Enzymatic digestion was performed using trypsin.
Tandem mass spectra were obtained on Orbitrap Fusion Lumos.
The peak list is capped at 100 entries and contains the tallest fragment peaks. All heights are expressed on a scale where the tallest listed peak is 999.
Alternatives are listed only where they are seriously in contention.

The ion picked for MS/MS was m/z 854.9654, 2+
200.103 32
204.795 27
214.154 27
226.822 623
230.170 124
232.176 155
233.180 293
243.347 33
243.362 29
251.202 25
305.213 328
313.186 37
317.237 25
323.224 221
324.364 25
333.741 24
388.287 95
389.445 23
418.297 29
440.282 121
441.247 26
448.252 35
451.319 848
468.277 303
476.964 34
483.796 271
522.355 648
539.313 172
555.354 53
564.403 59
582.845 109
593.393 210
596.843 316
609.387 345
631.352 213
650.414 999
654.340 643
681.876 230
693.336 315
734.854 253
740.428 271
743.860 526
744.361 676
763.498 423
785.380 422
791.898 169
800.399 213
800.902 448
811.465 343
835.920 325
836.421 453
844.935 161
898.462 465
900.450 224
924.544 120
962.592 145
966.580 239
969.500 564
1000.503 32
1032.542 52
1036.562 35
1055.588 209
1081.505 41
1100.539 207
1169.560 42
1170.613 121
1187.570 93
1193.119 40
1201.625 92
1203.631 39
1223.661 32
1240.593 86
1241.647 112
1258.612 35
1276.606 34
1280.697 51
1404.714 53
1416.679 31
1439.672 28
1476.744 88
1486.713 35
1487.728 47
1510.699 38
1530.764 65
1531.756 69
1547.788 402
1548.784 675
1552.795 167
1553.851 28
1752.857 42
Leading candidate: (tmtpro)-YADMLAMSAK(tmtpro)
Probability: 99%
Alternative assignments: none found
Calculated mass: 1707.9185 Da | Error: -1.3 ppm | Explained intensity: 37% | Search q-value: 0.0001 | Order not shown by the fragments: none
Annotation:
whole tag: 305.213
a1: 440.282
y1: 451.319
b1: 468.277
y2: 522.355
b2: 539.313
y3: 609.387
b3: 654.340
y4: 740.428
b4: 785.380
y5: 811.465
b5: 898.462
y6: 924.544
b6: 969.500
y7: 1055.588
b7: 1100.539
b8-H2O: 1169.560
y8: 1170.613
b8: 1187.570
b9-H2O: 1240.593
y9: 1241.647
b9: 1258.612